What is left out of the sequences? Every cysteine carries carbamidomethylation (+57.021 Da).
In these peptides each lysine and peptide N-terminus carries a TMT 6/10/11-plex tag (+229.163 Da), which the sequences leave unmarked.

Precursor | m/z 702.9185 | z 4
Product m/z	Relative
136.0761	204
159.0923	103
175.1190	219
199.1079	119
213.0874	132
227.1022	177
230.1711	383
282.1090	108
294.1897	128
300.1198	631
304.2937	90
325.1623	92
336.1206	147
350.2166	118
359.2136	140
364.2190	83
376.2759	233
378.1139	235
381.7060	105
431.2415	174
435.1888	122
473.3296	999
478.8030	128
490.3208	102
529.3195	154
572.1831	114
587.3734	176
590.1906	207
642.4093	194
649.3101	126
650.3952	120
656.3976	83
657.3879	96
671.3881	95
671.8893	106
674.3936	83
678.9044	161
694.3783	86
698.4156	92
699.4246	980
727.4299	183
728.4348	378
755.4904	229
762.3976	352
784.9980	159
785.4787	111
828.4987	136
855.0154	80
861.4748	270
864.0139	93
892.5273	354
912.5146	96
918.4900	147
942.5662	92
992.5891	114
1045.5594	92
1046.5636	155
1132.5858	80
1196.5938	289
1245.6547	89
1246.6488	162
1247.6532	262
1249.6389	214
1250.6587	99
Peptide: GQPSKPFVGVLSAGINAAS[Dehydrated]PNK, highly likely
PTMs: dehydration on S19 | Elemental formula: C119[13C]12H213N30[15N]3O34 | Mass error: +6.5 ppm | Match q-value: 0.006 | Source protein: Maltose/maltodextrin-binding periplasmic protein (malE, P0AEX9) | Location: 278-299 | Protein's organism: Escherichia coli | Residues the ladder does not order: G1-K5, P6-V8, L11-S12, N16-A17
Interpreted peaks: 230.1711 -> intact tag, 294.1897 -> y3(2+), 364.2190 -> y5(2+), 376.2759 -> y1, 478.8030 -> b5(2+), 490.3208 -> y2, 587.3734 -> y3, 650.3952 -> b8(2+), 656.3976 -> y4, 678.9044 -> b9(2+), 698.4156 -> parent-H2O(4+), 727.4299 -> y5, 728.4348 -> b10(2+), 828.4987 -> b12(2+), 855.0154 -> b13-H2O(2+), 864.0139 -> b13(2+), 892.5273 -> b14(2+), 912.5146 -> y7

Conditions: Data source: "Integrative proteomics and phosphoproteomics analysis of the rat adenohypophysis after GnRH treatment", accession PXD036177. The biological source of the sample is Rattus norvegicus. Digest: trypsin. Acquired on Q Exactive HF with HCD.